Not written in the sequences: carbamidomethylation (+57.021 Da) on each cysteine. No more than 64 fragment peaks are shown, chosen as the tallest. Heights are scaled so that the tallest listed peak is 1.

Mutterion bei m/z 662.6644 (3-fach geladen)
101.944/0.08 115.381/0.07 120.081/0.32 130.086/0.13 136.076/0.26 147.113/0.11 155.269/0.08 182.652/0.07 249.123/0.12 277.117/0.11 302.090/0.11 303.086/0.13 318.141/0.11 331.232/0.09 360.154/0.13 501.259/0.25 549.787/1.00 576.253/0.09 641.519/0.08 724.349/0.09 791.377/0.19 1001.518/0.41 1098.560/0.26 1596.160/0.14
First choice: FETFSYLPPLTDDEIAK (90%)
PTMs: none
Calculated mass: 1984.9670 Da
Share of listed intensity explained: 76%
Backbone bonds with an ion: 6 of 16
From protein: Ribulose bisphosphate carboxylase small subunit, chloroplastic (LOC112280678, A9TT85)
Protein positions: 72-88
Species: Physcomitrium patens
Precursor neutral mass: 1984.971 Da
Stretches of unproven order: F1-E2, T3-L7, P9-L10, T11-E14, I15-A16
Peak labels: immonium F (120.081), y1-NH3 (130.086), immonium Y (136.076), y1 (147.113), a2 (249.123), b2 (277.117), y3 (331.232), b3-H2O (360.154), y9++ (501.259), y10++ (549.787), y7 (791.377), y9 (1001.518), y10 (1098.560)

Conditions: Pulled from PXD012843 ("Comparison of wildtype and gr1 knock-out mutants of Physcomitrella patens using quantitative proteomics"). Organism(s): Physcomitrium patens. Experimental condition: material: protonema; treatment: high light; time: 1 h; mixed genotypes: wild type background (plastid roGFP2 sensor line) and gr1 knockout. The peptides come from proteins digested with trypsin. The instrument was Q Exactive, and the fragmentation method was HCD.